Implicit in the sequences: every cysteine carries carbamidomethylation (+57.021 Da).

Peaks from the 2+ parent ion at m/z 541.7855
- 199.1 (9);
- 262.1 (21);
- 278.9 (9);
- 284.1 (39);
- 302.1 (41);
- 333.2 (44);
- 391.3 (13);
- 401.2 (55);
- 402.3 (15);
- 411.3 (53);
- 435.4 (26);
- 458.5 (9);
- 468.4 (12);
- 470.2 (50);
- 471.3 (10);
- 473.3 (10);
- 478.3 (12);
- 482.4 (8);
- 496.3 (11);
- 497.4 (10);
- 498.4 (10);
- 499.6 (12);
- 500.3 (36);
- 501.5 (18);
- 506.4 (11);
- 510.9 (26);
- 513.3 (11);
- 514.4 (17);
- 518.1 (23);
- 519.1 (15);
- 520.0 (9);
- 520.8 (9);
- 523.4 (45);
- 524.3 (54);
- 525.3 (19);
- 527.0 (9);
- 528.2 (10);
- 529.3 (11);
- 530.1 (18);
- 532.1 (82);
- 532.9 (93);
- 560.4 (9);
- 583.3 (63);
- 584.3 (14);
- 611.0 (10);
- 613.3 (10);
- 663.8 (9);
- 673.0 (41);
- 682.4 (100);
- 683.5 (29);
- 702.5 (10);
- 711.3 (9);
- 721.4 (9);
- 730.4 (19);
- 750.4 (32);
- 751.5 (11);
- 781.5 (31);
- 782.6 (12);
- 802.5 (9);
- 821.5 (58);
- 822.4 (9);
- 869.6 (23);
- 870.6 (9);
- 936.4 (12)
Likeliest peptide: GS[Formyl]EVVIHWK (40%); or [Formyl]-GSEVVIHWK (40%)
Protein: HERV-H LTR-associating protein 2 (HHLA2, Q9UM44)
Species: Homo sapiens
Neutral mass: 1081.556 Da
Peak identities for the leading candidate:
333.2: y(2)
470.2: y(3)
583.3: y(4)
682.4: y(5)
781.5: y(6)
391.3: y(6)^2
513.3: y(8)^2
302.1: b(3)
401.2: b(4)
500.3: b(5)
613.3: b(6)
750.4: b(7)
936.4: b(8)
284.1: b(3)-H2O
532.9: p-H2O^2
402.3: b(4) 13C
471.3: y(3) 13C
584.3: y(4) 13C
683.5: y(5) 13C
751.5: b(7) 13C
782.6: y(6) 13C

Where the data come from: The sample was sourced from Homo sapiens. Sample details: strain: JVM-3; material: cells; treatment: Siglec-7-Fc bait; extract: streptavidin pull-down of proximity-biotinylated proteins. Proteins were proteolysed with trypsin. The instrument was LTQ Orbitrap Elite, and the fragmentation method was CID. The fragment scans are low resolution (about ±0.5 m/z).